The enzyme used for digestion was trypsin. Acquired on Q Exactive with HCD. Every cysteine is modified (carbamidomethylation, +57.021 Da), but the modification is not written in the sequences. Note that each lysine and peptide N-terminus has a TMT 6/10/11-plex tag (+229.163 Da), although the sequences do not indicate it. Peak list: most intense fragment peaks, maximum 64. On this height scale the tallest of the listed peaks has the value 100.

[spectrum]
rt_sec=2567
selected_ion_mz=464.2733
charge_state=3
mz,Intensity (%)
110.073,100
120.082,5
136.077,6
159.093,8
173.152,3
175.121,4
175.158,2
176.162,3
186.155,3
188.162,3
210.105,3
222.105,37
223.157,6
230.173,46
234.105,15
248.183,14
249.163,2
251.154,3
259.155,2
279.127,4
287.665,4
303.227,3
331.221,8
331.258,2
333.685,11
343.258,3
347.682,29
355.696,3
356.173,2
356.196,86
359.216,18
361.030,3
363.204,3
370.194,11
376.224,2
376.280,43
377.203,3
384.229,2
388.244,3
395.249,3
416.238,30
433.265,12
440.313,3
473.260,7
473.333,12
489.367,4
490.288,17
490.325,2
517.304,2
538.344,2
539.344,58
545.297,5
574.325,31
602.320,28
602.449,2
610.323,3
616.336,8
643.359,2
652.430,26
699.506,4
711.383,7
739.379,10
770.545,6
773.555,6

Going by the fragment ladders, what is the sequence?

The precursor sits at m/z 464.2733 with charge 3+, so the neutral mass is 1389.798 Da.

y ions, from the C-terminus, starting at water plus a proton (19.018):
y1 376.280: +357.262 = K(+229.16)
y2 539.344: +163.064 = Y
y3 652.430: +113.086 = L/I
From the last y ion up to MH+: 738.38 = unidentified residues

The b-ion series, read from the N-terminus, with a start of 1.007 (one proton):
b1 359.216: +358.209 = E with the terminal +229.16
b2 416.238: +57.022 = G
b3 602.320: +186.082 = W
b4 739.379: +137.059 = H
Step from the last b ion to MH+ less water: 633.42 = unidentified residues

The peptide EGWHLYK is the match, with a theoretical mass of 1389.781 Da. These steps cannot tell L from I.

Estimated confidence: very strong
Peak labels: Imm-H (110.073), Imm-Y (136.077), Imm-W (159.093), int(HL-CO) (223.157), cleaved tag (230.173), int(HL) (251.154), a1 (331.221), b1 (359.216), b4++ (370.194), y1 (376.280), a2 (388.244), y4++ (395.249), b2 (416.238), y2 (539.344), a3 (574.325), b3 (602.320), y3 (652.430), a4 (711.383), b4 (739.379)